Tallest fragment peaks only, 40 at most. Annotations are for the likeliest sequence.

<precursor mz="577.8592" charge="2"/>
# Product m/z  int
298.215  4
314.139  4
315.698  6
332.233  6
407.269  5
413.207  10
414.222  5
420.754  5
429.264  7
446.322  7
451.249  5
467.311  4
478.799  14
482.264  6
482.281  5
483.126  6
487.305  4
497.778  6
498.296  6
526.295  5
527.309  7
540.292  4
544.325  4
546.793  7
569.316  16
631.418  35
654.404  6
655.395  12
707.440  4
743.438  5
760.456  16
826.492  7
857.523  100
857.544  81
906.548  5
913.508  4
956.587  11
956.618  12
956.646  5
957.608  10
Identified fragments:
* 332.23 = y2+
* 631.42 = y5+
* 760.46 = y6+
* 857.52 = y7+
* 429.26 = y7++
* 956.59 = y8+
* 478.80 = y8++
* 298.22 = b3+
* 743.44 = y6-NH3+
* 420.75 = y7-NH3++
* 314.14 = int. PES
* 413.21 = int. VPES
* 526.30 = int. PESVL
Match: VVVPESVLK(cam)K 0.70; something else 0.30
Precursor neutral mass: 1153.704 Da

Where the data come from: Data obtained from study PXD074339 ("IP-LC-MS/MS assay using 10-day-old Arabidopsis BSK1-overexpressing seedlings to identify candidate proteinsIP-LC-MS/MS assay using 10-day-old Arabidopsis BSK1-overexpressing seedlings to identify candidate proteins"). organism=Arabidopsis thaliana. Recorded for this sample: material: seedlings; time: 10 days; extract: anti-GFP immunoprecipitation. Proteins were proteolysed with trypsin. Which instrument and fragmentation? timsTOF Pro and CID.